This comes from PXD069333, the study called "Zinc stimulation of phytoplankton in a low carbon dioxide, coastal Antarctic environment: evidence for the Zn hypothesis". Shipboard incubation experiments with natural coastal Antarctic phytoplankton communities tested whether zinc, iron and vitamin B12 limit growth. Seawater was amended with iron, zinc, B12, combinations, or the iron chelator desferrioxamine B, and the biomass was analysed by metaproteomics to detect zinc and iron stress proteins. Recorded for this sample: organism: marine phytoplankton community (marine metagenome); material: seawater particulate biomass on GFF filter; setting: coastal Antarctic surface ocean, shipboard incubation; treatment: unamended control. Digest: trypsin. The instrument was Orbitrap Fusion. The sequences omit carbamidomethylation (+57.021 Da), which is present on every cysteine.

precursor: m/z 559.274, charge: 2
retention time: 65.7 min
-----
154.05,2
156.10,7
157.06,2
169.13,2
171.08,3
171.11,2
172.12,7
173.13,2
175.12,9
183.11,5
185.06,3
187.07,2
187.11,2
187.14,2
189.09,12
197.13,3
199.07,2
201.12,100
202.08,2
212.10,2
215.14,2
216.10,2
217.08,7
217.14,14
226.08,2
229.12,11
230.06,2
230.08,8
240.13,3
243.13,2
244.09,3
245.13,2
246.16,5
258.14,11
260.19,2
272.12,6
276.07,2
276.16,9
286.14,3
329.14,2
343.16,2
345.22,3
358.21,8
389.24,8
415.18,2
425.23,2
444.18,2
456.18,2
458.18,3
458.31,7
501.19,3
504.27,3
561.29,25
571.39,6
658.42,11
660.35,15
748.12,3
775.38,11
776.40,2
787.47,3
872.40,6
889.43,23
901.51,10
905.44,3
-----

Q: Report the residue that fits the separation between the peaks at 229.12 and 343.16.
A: Gap 114.04: asparagine (N), residue mass 114.04.

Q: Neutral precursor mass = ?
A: 1116.533 Da, found by subtracting 1.00728 from the m/z and multiplying the difference by 2.

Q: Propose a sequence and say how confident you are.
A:
  DINDVGDIEK (very strong)

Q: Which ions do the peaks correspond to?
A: 276.16 [y2]; 389.24 [y3]; 504.27 [y4]; 561.29 [y5]; 660.35 [y6]; 775.38 [y7]; 889.43 [y8]; 229.12 [b2]; 343.16 [b3]; 458.18 [b4]; 258.14 [y2-H2O]; 872.40 [y8-NH3]; 201.12 [a2]; 202.08 [internal-ND-CO]; 215.14 [internal-IE-CO]; 230.08 [internal-ND]; 243.13 [internal-IE]; 272.12 [internal-DVG]; 286.14 [internal-GDI]; 329.14 [internal-NDV]; 415.18 [internal-GDIE]

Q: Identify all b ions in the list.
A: b2, b3 and b4.

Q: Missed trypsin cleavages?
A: It has none.

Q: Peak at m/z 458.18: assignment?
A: That's b4 at m/z 458.18, in other words the first 4 residues (DIND), charge 1+.